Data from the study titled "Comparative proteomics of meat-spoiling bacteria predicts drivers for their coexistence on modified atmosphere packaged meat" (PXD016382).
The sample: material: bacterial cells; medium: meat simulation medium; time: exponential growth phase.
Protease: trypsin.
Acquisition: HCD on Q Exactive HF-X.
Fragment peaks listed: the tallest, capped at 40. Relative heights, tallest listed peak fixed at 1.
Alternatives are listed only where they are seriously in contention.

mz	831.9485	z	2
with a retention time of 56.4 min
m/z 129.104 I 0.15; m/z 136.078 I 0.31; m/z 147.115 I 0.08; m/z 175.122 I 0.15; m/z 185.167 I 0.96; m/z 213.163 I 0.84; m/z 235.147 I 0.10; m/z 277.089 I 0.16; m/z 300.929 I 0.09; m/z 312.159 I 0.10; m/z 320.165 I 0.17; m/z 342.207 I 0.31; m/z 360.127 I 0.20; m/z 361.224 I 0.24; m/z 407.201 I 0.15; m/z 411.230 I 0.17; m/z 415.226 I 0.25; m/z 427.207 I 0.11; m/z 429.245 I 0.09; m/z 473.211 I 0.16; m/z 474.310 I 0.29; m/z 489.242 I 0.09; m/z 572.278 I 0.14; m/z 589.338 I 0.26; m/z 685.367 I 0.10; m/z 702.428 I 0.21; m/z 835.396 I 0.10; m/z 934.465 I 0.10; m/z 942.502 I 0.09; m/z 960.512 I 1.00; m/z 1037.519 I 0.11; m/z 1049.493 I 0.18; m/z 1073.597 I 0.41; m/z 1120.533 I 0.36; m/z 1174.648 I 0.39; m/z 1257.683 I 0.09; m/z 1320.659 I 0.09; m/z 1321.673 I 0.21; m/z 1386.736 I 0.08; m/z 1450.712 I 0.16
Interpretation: VLEM(ox)TIEELDLSVR [high]
Protein: DNA-directed RNA polymerase subunit alpha (rpoA, A0A1D2KUK9); Taxon: Brochothrix thermosphacta; Residues whose order the peaks leave open: V1-L2, S12-V13
Ion assignments: 175.122 = y1, 185.167 = a2, 213.163 = b2, 277.089 = internal EM(ox), 342.207 = b3, 361.224 = y3, 415.226 = internal DLSV, 474.310 = y4, 489.242 = b4, 572.278 = b5-H2O, 589.338 = y5, 685.367 = b6-H2O, 702.428 = y6, 942.502 = y8-H2O, 960.512 = y8, 1073.597 = y9, 1174.648 = y10, 1257.683 = y11-CH4SO, 1321.673 = y11, 1386.736 = y12-CH4SO
Looks chimeric with: LVESIADVDEAIMEK [z=2] - 147.115 = y1, 407.201 = y3, 835.396 = y7, 934.465 = y8, 1049.493 = y9, 1120.533 = y10, 1320.659 = y12